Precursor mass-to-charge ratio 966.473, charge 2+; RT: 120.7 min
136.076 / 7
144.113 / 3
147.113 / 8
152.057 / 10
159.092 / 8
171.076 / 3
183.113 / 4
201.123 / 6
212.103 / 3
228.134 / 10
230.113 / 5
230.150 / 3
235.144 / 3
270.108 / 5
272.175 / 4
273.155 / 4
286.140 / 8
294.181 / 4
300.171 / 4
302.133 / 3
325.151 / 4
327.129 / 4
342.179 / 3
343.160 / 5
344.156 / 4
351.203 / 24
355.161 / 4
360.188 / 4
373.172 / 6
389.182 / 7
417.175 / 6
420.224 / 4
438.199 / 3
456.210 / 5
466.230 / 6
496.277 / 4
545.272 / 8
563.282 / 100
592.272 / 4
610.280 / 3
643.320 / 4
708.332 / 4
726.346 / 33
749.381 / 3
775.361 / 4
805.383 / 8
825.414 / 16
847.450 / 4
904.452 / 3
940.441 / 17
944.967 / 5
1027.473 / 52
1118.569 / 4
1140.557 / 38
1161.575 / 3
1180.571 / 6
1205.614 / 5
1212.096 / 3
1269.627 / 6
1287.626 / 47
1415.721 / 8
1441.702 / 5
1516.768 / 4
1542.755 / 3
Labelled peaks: 147.11 -> y1 +K | 294.18 -> y2 +F | 351.20 -> y3 +G | 466.23 -> y4 +D | 563.28 -> y5 +P | 726.35 -> y6 +Y | 825.41 -> y7 +V | 940.44 -> y8 +D | 1027.47 -> y9 +S | 1140.56 -> y10 +L | 1287.63 -> y11 +F | 286.14 -> b3 +GDI | 373.17 -> b4 +S | 545.27 -> y5-H2O | 708.33 -> y6-H2O | 1441.70 -> y12-NH3 | 1542.76 -> y13-NH3 | 355.16 -> b4-H2O | 456.21 -> b5-H2O | 775.36 -> b7-NH3 | 183.11 -> int IS-H2O | 201.12 -> int IS | 270.11 -> int PDG | 273.16 -> int TK(+43.01) | 302.13 -> int SDV | 342.18 -> int STK(+43.01)-H2O | 360.19 -> int STK(+43.01) | 417.18 -> int PDGF | 420.22 -> int TK(+43.01)F | 136.08 -> imm Y
Top hit: GDISTK(+43.01)FLSDVYPDGFK
Certainty: 0.90
Bonds covered: 13 of 16
From protein: Propionyl-CoA carboxylase alpha chain, mitochondrial (PCCA, P05165)
Residues: 497-513
Organism: Homo sapiens

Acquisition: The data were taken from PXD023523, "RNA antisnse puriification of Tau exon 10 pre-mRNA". Sample from Homo sapiens. Experimental condition: strain: SH-SY5Y; material: cells; genotype: stably expressing Tau minigene; treatment: GAPDH mRNA probe pull-down (control); extract: RNA antisense purification after UV crosslinking. The protease used was trypsin. Acquisition details: instrument Q Exactive HF, fragmentation HCD.